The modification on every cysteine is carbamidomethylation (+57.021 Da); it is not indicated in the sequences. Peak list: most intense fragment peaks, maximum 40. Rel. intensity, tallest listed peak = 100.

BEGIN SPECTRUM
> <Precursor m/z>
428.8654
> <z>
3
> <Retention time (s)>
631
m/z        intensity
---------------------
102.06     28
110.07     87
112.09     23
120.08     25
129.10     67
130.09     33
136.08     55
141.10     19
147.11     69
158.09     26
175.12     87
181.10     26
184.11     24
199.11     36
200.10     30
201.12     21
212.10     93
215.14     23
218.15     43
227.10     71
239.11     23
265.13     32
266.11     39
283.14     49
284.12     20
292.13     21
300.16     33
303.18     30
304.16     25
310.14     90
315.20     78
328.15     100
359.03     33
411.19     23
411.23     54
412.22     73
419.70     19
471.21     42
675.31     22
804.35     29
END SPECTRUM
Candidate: IETHEQDEQR 99%
Modified residues: none; Calculated monoisotopic mass: 1283.5742 Da; Error: +0.1 ppm; Bonds covered: 5 of 9; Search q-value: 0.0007; Taxon: Caenorhabditis elegans; Measured neutral mass: 1283.574 Da; Residues whose order the peaks leave open: I1-T3, Q6-E8
Identified fragments:
imm E: 102.06
imm H: 110.07
imm R-NH3: 112.09
y1-NH3: 158.09
y1: 175.12
a2: 215.14
y2: 303.18
y7²⁺: 471.21
y5: 675.31
y6: 804.35

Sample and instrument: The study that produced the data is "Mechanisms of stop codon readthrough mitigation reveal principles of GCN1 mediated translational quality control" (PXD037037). Organisms in this study: Caenorhabditis elegans and Homo sapiens. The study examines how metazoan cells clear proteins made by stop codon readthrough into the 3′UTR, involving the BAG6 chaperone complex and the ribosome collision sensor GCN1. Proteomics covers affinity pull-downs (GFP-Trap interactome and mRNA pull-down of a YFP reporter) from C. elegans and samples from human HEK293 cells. Protease for the digest: trypsin. Instrument and fragmentation method: Q Exactive HF, HCD.